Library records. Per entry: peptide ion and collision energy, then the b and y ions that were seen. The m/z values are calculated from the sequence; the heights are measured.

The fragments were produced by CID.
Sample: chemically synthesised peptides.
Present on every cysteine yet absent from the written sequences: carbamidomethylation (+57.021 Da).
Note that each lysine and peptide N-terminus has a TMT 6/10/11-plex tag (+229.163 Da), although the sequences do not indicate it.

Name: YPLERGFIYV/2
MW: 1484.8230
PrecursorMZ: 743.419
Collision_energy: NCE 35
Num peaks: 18
281.150 5 y2
393.234 37 b1
394.234 5 y3
444.761 6 b5++
473.271 3 b6++
490.286 1 b2
547.306 15 y9++
598.324 9 y5
603.370 28 b3
684.879 63 b9++
732.413 11 b4
754.425 12 y6
883.467 2 y7
888.514 2 b5
996.551 2 y8
1092.604 3 b7
1093.604 100 y9
1205.688 8 b8

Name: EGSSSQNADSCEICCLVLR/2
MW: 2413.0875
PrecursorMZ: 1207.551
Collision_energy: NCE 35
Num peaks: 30
359.213 3 b1
387.271 1 y3
416.234 2 b2
500.355 1 y4
503.266 5 b3
590.298 6 b4
660.386 5 y5
677.330 5 b5
805.389 11 b6
820.417 11 y6
919.432 16 b7
933.501 17 y7
990.469 13 b8
1062.543 6 y8
1105.496 86 b9
1192.528 3 b10
1222.574 6 y9
1309.606 100 y10
1352.559 3 b11
1424.633 15 y11
1481.601 13 b12
1495.670 9 y12
1594.685 9 b13
1609.713 11 y13
1737.772 3 y14
1754.716 2 b14
1824.804 5 y15
1911.836 3 y16
1914.747 1 b15
1998.868 2 y17

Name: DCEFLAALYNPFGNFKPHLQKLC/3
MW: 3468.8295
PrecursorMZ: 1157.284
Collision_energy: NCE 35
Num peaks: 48
345.197 6 b1
505.228 6 b2
514.300 2 y6++
562.826 4 y7++
634.270 15 b3
649.390 8 y3
741.455 11 y8++
777.449 9 y4
781.339 27 b4
814.989 10 y9++
872.011 9 y10++
890.533 14 y5
894.423 36 b5
900.521 12 y11++
965.460 39 b6
974.056 2 y12++
1022.582 75 y13++
1027.592 11 y6
1036.497 65 b7
1079.603 34 y14++
1124.645 100 y7
1161.135 2 y15++
1173.603 32 b16++
1217.677 19 y16++
1222.130 2 b17++
1253.196 25 y17++
1288.714 24 y18++
1290.659 9 b18++
1312.645 19 b9
1345.256 4 y19++
1347.201 7 b19++
1411.230 6 b20++
1418.791 16 y20++
1426.687 32 b10
1481.903 8 y8
1483.312 6 y21++
1523.740 2 b11
1563.327 10 y22++
1589.859 1 b21++
1628.971 5 y9
1646.401 2 b22++
1670.809 3 b12
1727.830 2 b13
1743.014 3 y10
1800.036 4 y11
1841.873 2 b14
1947.104 2 y12
1988.941 3 b15

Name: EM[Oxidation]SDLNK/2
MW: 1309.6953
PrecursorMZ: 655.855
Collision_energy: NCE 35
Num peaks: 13
359.213 20 b1
376.276 17 y1
476.752 3 y6++
490.319 11 y2
506.248 6 b2
593.280 5 b3
603.403 100 y3
708.307 52 b4
718.430 9 y4
805.462 11 y5
821.391 6 b5
935.434 8 b6
952.497 8 y6

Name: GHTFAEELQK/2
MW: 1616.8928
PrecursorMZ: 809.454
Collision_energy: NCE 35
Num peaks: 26
287.192 16 b1
372.206 1 b5++
376.276 73 y1
424.251 41 b2
436.727 3 b6++
473.774 4 y6++
501.248 7 b7++
504.334 46 y2
525.298 39 b3
557.790 4 b8++
597.832 1 y8++
617.418 94 y3
621.819 2 b9++
666.361 15 y9++
672.367 48 b4
743.404 57 b5
746.461 94 y4
872.446 93 b6
875.504 57 y5
946.541 100 y6
1001.489 88 b7
1093.609 96 y7
1114.573 55 b8
1194.657 88 y8
1242.632 66 b9
1331.716 27 y9

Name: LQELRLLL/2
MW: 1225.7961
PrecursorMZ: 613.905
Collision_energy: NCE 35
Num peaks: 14
245.186 3 y2
343.254 16 b1
435.274 54 b5++
471.313 22 b2
491.816 29 b6++
514.371 12 y4
548.358 59 b7++
600.355 87 b3
627.455 100 y5
713.440 13 b4
756.498 8 y6
869.541 1 b5
884.556 31 y7
982.625 2 b6

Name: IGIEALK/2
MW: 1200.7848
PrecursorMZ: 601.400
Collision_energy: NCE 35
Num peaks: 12
343.254 32 b1
376.276 37 y1
400.276 30 b2
489.360 25 y2
513.360 34 b3
560.397 56 y3
642.402 48 b4
689.440 52 y4
713.440 28 b5
802.524 15 y5
826.524 22 b6
859.545 100 y6

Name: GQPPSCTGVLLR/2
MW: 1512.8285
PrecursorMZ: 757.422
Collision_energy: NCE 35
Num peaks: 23
287.192 15 b1
288.203 2 y2
401.287 2 y3
415.250 47 b2
453.247 2 y8++
500.355 1 y4
501.774 2 y9++
512.303 2 b3
550.300 15 y10++
557.377 7 y5
658.425 6 y6
696.388 4 b5
818.455 4 y7
856.418 3 b6
905.487 3 y8
957.466 5 b7
1002.540 17 y9
1014.488 7 b8
1099.593 100 y10
1113.556 12 b9
1226.640 7 b10
1227.651 7 y11
1339.724 9 b11